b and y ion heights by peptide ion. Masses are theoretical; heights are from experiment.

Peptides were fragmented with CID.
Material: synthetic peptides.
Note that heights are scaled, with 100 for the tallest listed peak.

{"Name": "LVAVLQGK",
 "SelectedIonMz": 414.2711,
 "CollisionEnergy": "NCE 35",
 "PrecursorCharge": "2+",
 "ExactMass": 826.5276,
 "ms2": [[204.134, 1, "y_2"], [213.160, 34, "b_2"], [284.197, 5, "b_3"], [332.193, 3, "y_3"], [383.265, 6, "b_4"], [445.277, 11, "y_4"], [496.349, 2, "b_5"], [544.345, 8, "y_5"], [615.382, 100, "y_6"], [624.408, 1, "b_6"], [714.451, 2, "y_7"]]}

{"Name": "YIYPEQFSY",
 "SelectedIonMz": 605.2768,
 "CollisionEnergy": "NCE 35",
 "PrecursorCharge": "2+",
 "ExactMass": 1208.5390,
 "ms2": [[182.081, 29, "y_1"], [269.113, 22, "y_2"], [277.155, 38, "b_2"], [416.182, 46, "y_3"], [440.218, 67, "b_3"], [537.271, 21, "b_4"], [544.240, 22, "y_4"], [666.313, 20, "b_5"], [673.283, 5, "y_5"], [770.336, 100, "y_6"], [794.372, 68, "b_6"], [933.399, 11, "y_7"], [941.440, 40, "b_7"], [1028.472, 61, "b_8"]]}

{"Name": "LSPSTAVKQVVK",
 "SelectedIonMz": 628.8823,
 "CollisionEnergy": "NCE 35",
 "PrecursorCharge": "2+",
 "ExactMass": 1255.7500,
 "ms2": [[436.782, 2, "y_8++"], [456.761, 3, "b_9++"], [473.308, 3, "y_4"], [480.298, 1, "y_9++"], [528.824, 100, "y_10++"], [572.340, 12, "y_11++"], [601.403, 5, "y_5"], [700.472, 5, "y_6"], [771.509, 5, "y_7"], [872.556, 4, "y_8"], [959.588, 2, "y_9"], [1011.583, 2, "b_10"], [1056.641, 5, "y_10"], [1110.652, 3, "b_11"]]}

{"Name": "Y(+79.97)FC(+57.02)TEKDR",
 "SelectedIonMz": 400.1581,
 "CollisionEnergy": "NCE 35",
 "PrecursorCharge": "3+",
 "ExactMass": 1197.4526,
 "ms2": [[175.119, 22, "y_1"], [209.624, 5, "y_3++"], [274.145, 4, "y_4++"], [290.146, 9, "y_2"], [324.669, 52, "y_5++"], [391.105, 100, "b_2"], [418.241, 11, "y_3"], [455.164, 4, "b_6++"], [478.219, 55, "y_7++"], [512.678, 3, "b_7++"], [547.283, 14, "y_4"], [551.136, 12, "b_3"], [648.331, 5, "y_5"], [652.184, 4, "b_4"]]}

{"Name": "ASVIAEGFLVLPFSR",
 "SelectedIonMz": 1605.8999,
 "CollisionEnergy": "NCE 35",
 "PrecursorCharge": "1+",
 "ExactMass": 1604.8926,
 "ms2": [[506.272, 5, "y_4"], [619.356, 3, "y_5"], [628.330, 2, "b_7"], [718.425, 3, "y_6"], [775.398, 9, "b_8"], [831.509, 3, "y_7"], [888.483, 6, "b_9"], [978.577, 3, "y_8"], [987.551, 5, "b_10"], [1035.599, 100, "y_9"], [1100.635, 2, "b_11"], [1164.641, 8, "y_10"], [1197.688, 25, "b_12"], [1235.678, 6, "y_11"], [1344.756, 2, "b_13"], [1348.762, 6, "y_12"], [1447.831, 9, "y_13"], [1534.863, 3, "y_14"]]}